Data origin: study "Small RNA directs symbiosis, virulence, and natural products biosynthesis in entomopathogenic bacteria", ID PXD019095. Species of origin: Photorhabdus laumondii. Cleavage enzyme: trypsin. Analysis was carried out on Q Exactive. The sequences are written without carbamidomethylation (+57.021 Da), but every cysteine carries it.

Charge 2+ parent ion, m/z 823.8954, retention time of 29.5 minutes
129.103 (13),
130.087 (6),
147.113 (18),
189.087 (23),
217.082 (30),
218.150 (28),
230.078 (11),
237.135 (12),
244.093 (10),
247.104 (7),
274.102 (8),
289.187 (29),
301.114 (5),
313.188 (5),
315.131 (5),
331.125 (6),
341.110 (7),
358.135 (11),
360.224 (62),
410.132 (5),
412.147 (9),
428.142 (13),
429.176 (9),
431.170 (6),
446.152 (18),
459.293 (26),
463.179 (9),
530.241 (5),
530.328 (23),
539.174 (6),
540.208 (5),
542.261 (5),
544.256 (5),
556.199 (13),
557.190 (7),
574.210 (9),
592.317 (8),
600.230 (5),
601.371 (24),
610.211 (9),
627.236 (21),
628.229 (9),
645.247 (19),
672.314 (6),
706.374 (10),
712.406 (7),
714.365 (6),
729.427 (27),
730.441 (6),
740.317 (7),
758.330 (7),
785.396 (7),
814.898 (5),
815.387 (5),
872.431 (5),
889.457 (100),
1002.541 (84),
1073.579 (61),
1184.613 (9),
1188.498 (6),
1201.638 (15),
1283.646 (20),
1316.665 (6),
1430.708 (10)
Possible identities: {"SEGGDQALCQAAVAAAK": "99%"}
Molecular formula: C66H111N21O26S
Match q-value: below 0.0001
Source protein: Cell envelope integrity protein TolA (tolA, A0A6L9JJ34)
Residues: 314-330
Fragment matches:
129.103 (13) y1-H2O,
130.087 (6) y1-NH3,
147.113 (18) y1,
189.087 (23) a2,
217.082 (30) b2,
218.150 (28) y2,
230.078 (11) internal GGD,
237.135 (12) none,
244.093 (10) internal DQ,
247.104 (7) none,
274.102 (8) b3,
289.187 (29) y3,
301.114 (5) internal GDQ,
313.188 (5) internal QAL,
315.131 (5) internal DQA,
331.125 (6) b4,
341.110 (7) none,
358.135 (11) internal GGDQ,
360.224 (62) y4,
410.132 (5) none,
412.147 (9) none,
428.142 (13) b5-H2O,
429.176 (9) none,
431.170 (6) internal CQAA,
446.152 (18) b5,
459.293 (26) y5,
463.179 (9) none,
530.241 (5) none,
530.328 (23) y6,
539.174 (6) none,
540.208 (5) none,
542.261 (5) none,
544.256 (5) none,
556.199 (13) b6-H2O,
557.190 (7) b6-NH3,
574.210 (9) b6,
592.317 (8) none,
600.230 (5) none,
601.371 (24) y7,
610.211 (9) none,
627.236 (21) b7-H2O,
628.229 (9) b7-H2O isotope,
645.247 (19) b7,
672.314 (6) none,
706.374 (10) none,
712.406 (7) y8-NH3,
714.365 (6) none,
729.427 (27) y8,
730.441 (6) y8 isotope,
740.317 (7) b8-H2O,
758.330 (7) b8,
785.396 (7) none,
814.898 (5) none,
815.387 (5) precursor-NH3++,
872.431 (5) y9-NH3,
889.457 (100) y9,
1002.541 (84) y10,
1073.579 (61) y11,
1184.613 (9) y12-NH3,
1188.498 (6) b12,
1201.638 (15) y12,
1283.646 (20) none,
1316.665 (6) y13,
1430.708 (10) y15